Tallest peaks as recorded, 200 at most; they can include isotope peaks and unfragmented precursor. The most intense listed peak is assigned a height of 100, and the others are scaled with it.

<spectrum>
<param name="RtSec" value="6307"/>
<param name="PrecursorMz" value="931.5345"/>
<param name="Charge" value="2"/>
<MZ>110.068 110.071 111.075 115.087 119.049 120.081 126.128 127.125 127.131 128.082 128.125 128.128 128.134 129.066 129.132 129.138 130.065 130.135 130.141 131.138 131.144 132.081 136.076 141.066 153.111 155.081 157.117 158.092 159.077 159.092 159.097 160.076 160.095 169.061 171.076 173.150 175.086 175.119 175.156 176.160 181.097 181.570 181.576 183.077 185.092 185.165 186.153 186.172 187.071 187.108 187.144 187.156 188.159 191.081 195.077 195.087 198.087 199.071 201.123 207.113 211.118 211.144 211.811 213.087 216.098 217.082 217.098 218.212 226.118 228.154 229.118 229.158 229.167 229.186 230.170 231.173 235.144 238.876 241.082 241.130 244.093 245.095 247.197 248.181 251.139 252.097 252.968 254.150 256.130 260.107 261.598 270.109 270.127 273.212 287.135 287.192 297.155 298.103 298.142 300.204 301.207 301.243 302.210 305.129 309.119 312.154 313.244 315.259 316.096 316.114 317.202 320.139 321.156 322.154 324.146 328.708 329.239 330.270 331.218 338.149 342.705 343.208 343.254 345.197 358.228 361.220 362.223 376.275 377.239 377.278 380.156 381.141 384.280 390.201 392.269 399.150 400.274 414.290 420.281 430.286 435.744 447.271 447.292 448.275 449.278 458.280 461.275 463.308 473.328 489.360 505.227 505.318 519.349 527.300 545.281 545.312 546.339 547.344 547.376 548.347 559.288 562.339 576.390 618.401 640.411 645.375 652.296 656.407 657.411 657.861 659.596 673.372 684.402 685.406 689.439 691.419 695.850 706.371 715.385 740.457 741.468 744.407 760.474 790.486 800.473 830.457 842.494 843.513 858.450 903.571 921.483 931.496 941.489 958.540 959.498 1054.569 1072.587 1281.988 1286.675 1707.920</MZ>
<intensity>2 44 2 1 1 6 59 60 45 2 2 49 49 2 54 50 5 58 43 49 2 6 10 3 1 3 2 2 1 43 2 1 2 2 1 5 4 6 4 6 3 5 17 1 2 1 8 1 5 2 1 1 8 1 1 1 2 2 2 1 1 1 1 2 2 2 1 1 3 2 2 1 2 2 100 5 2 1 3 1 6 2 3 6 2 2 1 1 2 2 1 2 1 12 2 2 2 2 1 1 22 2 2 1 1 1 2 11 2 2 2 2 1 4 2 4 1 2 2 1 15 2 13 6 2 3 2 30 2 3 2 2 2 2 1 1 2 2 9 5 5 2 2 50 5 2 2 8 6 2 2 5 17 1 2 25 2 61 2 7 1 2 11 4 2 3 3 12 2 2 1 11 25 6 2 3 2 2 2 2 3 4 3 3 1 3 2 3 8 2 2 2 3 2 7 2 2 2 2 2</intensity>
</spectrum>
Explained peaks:
376.275,y1
463.308,y2
576.390,y3
691.419,y4
790.486,y5
903.571,y6
343.254,b1
430.286,b2
545.312,b3
673.372,b4
744.407,b5
858.450,b6
959.498,b7
1072.587,b8
1286.675,b10
527.300,b3-H2O
941.489,b7-H2O
1054.569,b8-H2O
315.259,a1
645.375,a4
830.457,a6
230.170,cleaved tag
126.128,tag reporter
127.125,tag reporter
127.131,tag reporter
128.125,tag reporter
128.128,tag reporter
128.134,tag reporter
129.132,tag reporter
129.138,tag reporter
130.135,tag reporter
130.141,tag reporter
131.138,tag reporter
131.144,tag reporter
231.173,cleaved tag isotope
377.278,y1 isotope
Proposed sequence: [TMT6plex]-LSDQANTLVDLSK[TMT6plex]
Posterior probability: 99%
PTMs: a TMT 6/10/11-plex tag on the N-terminus and a TMT 6/10/11-plex tag on K13 | Explained intensity: 53% | Bond coverage: 12 of 12 | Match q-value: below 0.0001 | Protein: Small conductance calcium-activated potassium channel protein 3 (Kcnn3, P58391) | Location: 622-634 | Species: Mus musculus | Residues whose order the peaks leave open: none

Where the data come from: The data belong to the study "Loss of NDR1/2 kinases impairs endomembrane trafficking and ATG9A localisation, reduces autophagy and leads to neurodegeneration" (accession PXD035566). This sample is of Mus musculus origin. Recorded for this sample: strain: C57BL/6J background; material: hippocampus; time: postnatal day 20; extract: total proteome (phospho-enrichment flow-through), high-pH reversed-phase fraction; tmt mix: 5 control and 5 Ndr1/2 double knockout hippocampi; fraction: high-pH fraction 4. Enzyme: trypsin. Acquisition: HCD on Orbitrap Eclipse.